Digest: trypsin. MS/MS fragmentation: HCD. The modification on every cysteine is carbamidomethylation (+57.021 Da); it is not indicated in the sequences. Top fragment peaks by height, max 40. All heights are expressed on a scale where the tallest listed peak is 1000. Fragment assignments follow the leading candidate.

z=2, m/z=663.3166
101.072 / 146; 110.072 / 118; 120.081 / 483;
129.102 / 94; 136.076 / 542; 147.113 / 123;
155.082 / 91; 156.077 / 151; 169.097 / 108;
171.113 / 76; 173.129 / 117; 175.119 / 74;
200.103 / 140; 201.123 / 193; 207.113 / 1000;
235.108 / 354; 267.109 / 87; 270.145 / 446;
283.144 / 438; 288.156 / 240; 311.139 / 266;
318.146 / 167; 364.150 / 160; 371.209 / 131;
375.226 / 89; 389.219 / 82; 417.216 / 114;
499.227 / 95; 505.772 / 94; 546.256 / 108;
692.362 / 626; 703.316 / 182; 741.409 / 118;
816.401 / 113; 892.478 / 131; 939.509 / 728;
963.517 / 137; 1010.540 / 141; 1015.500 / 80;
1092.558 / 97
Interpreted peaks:
- y1 +H, 156.08
- y4 +SQQ, 499.23
- y6 +GF, 703.32
- y7 +I, 816.40
- y9 +AQ, 1015.50
- b2 +YF, 311.14
- y2-NH3, 267.11
- a2, 283.14
- imm Q, 101.07
- imm H, 110.07
- imm F, 120.08
- imm Y, 136.08
Possible sequences:
1. YFAQIGFSQQH	moderate
Precursor neutral mass: 1324.619 Da